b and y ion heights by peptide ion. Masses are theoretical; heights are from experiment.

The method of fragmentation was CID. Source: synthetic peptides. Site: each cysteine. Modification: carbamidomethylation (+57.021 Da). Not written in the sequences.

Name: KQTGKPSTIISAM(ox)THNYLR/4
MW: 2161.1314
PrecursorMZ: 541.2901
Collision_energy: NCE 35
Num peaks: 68
175.119 24 y1
214.131 5 b6^3
226.137 11 y3^2
243.141 8 b7^3
257.161 26 b2
272.166 4 b5^2
283.158 4 y4^2
288.203 22 y2
317.489 3 y7^3
320.692 15 b6^2
341.168 26 y8^3
351.688 44 y5^2
352.213 29 b10^3
358.208 37 b3
364.208 32 b7^2
370.178 18 y9^3
381.224 20 b11^3
402.212 41 y6^2
407.873 34 y10^3
415.230 46 b4
451.266 68 y3
453.915 89 b13^3
471.274 109 b9^2
475.729 77 y7^2
479.250 29 y12^3
487.597 44 b14^3
508.261 54 y13^3
511.248 191 y8^2
527.816 298 b10^2
543.325 3 b5
554.764 255 y9^2
565.309 248 y4
571.298 56 b16^3
571.332 56 b11^2
583.310 41 y15^3
602.317 134 y16^3
606.851 46 b12^2
611.306 746 y10^2
625.652 45 b17^3
636.000 277 y17^3
640.378 62 b6
663.347 36 b18^3
667.848 357 y11^2
678.686 999 y18^3
680.369 49 b13^2
702.368 106 y5
718.372 190 y12^2
727.410 27 b7
730.893 48 b14^2
761.888 58 y13^2
799.422 11 b15^2
803.416 79 y6
810.414 337 y14^2
828.457 15 b8
856.443 10 b16^2
874.462 11 y15^2
902.972 39 y16^2
937.975 3 b17^2
941.541 14 b9
950.451 19 y7
953.496 8 y17^2
994.517 1 b18^2
1017.525 1 y18^2
1021.488 18 y8
1054.625 1 b10
1108.520 34 y9
1212.695 1 b12
1221.604 10 y10

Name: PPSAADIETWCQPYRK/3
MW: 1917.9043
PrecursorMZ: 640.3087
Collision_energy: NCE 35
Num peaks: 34
195.113 21 b2
282.145 38 b3
282.169 38 y4^2
303.214 22 y2
346.198 11 y5^2
353.182 33 b4
424.219 50 b5
426.213 65 y6^2
466.277 53 y3
519.253 172 y7^2
539.246 252 b6
563.330 418 y4
569.777 204 y8^2
634.298 204 y9^2
652.330 44 b7
690.840 479 y10^2
691.389 479 y5
748.354 63 y11^2
781.373 233 b8
783.872 94 y12^2
819.391 160 y13^2
851.419 261 y6
862.907 437 y14^2
882.420 198 b9
886.907 99 b15^2
911.433 999 y15^2
1037.499 54 y7
1068.500 67 b10
1138.546 20 y8
1228.530 12 b11
1267.589 13 y9
1356.589 14 b12
1380.673 8 y10
1566.737 1 y12

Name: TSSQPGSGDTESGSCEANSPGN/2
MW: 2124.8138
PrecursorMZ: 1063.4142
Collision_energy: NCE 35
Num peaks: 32
374.167 299 y4
404.178 419 b4
488.210 132 y5
501.230 3 b5
558.252 44 b6
559.247 144 y6
645.284 139 b7
688.290 142 y7
702.305 32 b8
817.332 136 b9
848.320 209 y8
918.380 225 b10
935.352 115 y9
992.374 266 y10
1047.422 863 b11
1079.406 449 y11
1134.455 179 b12
1191.476 124 b13
1208.448 153 y12
1278.508 215 b14
1309.496 133 y13
1424.523 62 y14
1438.539 133 b15
1481.545 154 y15
1567.581 189 b16
1568.577 174 y16
1625.598 17 y17
1638.618 297 b17
1722.651 999 y18
1752.661 342 b18
1839.693 629 b19
1850.709 20 y19

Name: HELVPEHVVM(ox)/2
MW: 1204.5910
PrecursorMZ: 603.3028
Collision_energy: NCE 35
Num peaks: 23
166.053 1 y1
265.122 257 y2
267.109 311 b2
353.182 3 b6^2
364.176 87 y6^2
364.190 87 y3
380.193 174 b3
413.710 3 y7^2
421.711 696 b7^2
471.246 999 b8^2
479.261 691 b4
501.249 100 y4
520.780 708 b9^2
576.314 61 b5
630.292 15 y5
705.357 116 b6
727.344 938 y6
826.413 204 y7
842.416 147 b7
939.497 407 y8
941.484 380 b8
1040.552 99 b9
1068.539 123 y9

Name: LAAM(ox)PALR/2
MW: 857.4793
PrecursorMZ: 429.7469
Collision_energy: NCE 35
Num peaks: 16
175.119 32 y1
185.128 232 b2
256.166 101 b3
288.203 22 y2
302.168 58 y5^2
337.686 678 y6^2
359.240 12 y3
373.205 161 y7^2
403.201 373 b4
456.293 999 y4
500.254 6 b5
571.291 16 b6
603.328 212 y5
674.365 678 y6
684.375 35 b7
745.403 125 y7

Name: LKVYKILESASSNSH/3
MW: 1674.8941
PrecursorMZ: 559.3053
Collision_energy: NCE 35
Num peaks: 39
171.131 1 b3^2
242.186 92 b2
243.109 27 y2
266.112 3 y5^2
301.630 2 y6^2
341.255 33 b3
345.146 8 y7^2
357.152 15 y3
373.252 6 b6^2
429.794 27 b7^2
444.184 49 y4
466.209 12 y9^2
494.315 43 b8^2
504.318 65 b4
522.751 10 y10^2
531.216 176 y5
537.832 49 b9^2
573.350 21 b10^2
586.799 54 y11^2
602.253 59 y6
632.413 14 b5
660.382 14 b12^2
668.331 127 y12^2
689.285 132 y7
717.865 999 y13^2
745.497 25 b6
760.920 44 b14^2
781.912 32 y14^2
818.328 69 y8
858.581 20 b7
931.412 40 y9
987.624 18 b8
1044.496 31 y10
1074.656 4 b9
1145.693 3 b10
1172.591 3 y11
1232.725 1 b11
1319.757 1 b12
1335.654 1 y12

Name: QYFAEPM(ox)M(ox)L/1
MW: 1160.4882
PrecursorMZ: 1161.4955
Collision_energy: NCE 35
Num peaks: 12
426.173 23 y3
439.198 9 b3
510.235 2 b4
523.225 999 y4
639.277 7 b5
652.268 47 y5
723.305 59 y6
736.330 2 b6
870.374 101 y7
883.365 18 b7
1030.401 58 b8
1033.437 11 y8

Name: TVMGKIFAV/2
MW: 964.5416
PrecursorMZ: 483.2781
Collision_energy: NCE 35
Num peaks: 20
189.123 32 y2
201.123 316 b2
259.144 5 b5^2
289.189 3 y5^2
317.700 19 y6^2
332.164 50 b3
336.192 27 y3
383.220 112 y7^2
389.185 51 b4
389.220 51 b7^2
424.739 232 b8^2
449.276 25 y4
517.280 17 b5
577.371 10 y5
630.364 26 b6
634.392 160 y6
765.433 999 y7
777.433 56 b7
848.470 135 b8
864.501 4 y8

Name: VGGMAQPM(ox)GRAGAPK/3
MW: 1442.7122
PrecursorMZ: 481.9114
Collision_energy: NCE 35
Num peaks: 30
147.113 1 y1
157.097 39 b2
158.105 3 y3^2
214.119 37 b3
244.166 6 y2
300.185 2 y6^2
315.203 1 y3
328.696 8 y7^2
345.159 53 b4
372.224 3 y4
402.213 2 y8^2
416.196 42 b5
450.740 296 y9^2
501.236 4 b10^2
514.769 198 y10^2
536.755 1 b11^2
544.255 55 b6
550.287 777 y11^2
565.266 2 b12^2
600.784 12 b13^2
615.808 101 y12^2
641.308 33 b7
644.318 820 y13^2
649.311 10 b14^2
656.384 2 y7
672.829 999 y14^2
788.343 2 b8
803.419 1 y8
900.472 6 y9
1028.531 1 y10

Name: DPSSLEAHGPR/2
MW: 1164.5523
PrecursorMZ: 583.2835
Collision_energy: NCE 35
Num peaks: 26
175.119 3 y1
213.087 5 b2
269.148 1 y5^2
272.172 16 y2
300.119 11 b3
329.193 80 y3
387.151 6 b4
390.212 9 y7^2
419.190 1 b8^2
433.728 28 y8^2
466.252 57 y4
477.244 74 y9^2
496.228 4 b10^2
500.235 15 b5
525.770 999 y10^2
537.289 74 y5
629.278 30 b6
666.332 96 y6
700.315 28 b7
779.416 58 y7
837.374 58 b8
866.448 58 y8
894.395 19 b9
953.480 30 y9
991.448 2 b10
1050.533 1 y10

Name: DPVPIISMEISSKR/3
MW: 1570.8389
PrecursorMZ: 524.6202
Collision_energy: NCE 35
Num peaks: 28
152.111 1 y2^2
175.119 6 y1
213.087 47 b2
239.143 2 y4^2
295.685 7 y5^2
303.214 3 y2
312.155 213 b3
360.206 10 y6^2
390.246 17 y3
409.208 8 b4
469.242 19 y8^2
477.278 20 y4
525.784 1 y9^2
582.326 24 y10^2
590.362 10 y5
630.853 999 y11^2
635.376 7 b6
680.387 178 y12^2
699.371 4 b13^2
719.405 11 y6
722.408 8 b7
728.913 8 y13^2
850.445 8 y7
853.449 1 b8
937.477 4 y8
982.491 3 b9
1050.561 4 y9
1095.575 1 b10

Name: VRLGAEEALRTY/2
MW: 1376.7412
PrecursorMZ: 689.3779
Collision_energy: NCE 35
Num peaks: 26
256.177 95 b2
283.129 60 y2
369.261 24 b3
378.206 19 b7^2
426.282 27 b4
439.230 73 y3
470.267 48 b9^2
497.319 79 b5
505.251 4 y9^2
548.317 691 b10^2
552.314 134 y4
561.793 11 y10^2
598.841 999 b11^2
623.351 784 y5
626.362 301 b6
639.844 56 y11^2
752.394 292 y6
755.405 416 b7
826.442 214 b8
881.436 97 y7
939.526 289 b9
952.473 75 y8
1009.495 291 y9
1095.627 7 b10
1122.579 478 y10
1196.675 81 b11

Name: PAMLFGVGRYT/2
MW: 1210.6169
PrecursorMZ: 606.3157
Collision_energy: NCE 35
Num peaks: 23
169.097 1 b2
283.129 65 y2
298.164 59 y5^2
300.138 262 b3
400.208 59 y7^2
413.222 574 b4
439.230 75 y3
465.255 286 b9^2
496.251 566 y4
522.271 21 y9^2
546.787 859 b10^2
560.290 353 b5
595.320 79 y5
617.312 94 b6
652.341 818 y6
716.380 220 b7
773.401 38 b8
799.410 999 y7
912.494 257 y8
929.503 163 b9
1043.534 202 y9
1092.566 58 b10
1114.571 42 y10

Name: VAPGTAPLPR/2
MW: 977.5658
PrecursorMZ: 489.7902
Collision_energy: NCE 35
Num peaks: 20
171.113 147 b2
175.119 42 y1
268.166 35 b3
272.172 153 y2
277.176 28 y5^2
325.187 65 b4
356.211 7 y7^2
385.256 48 y3
426.235 219 b5
440.256 412 y9^2
482.309 999 y4
497.272 466 b6
553.346 363 y5
594.325 11 b7
654.393 135 y6
707.409 90 b8
711.415 165 y7
804.461 18 b9
808.468 803 y8
879.505 18 y9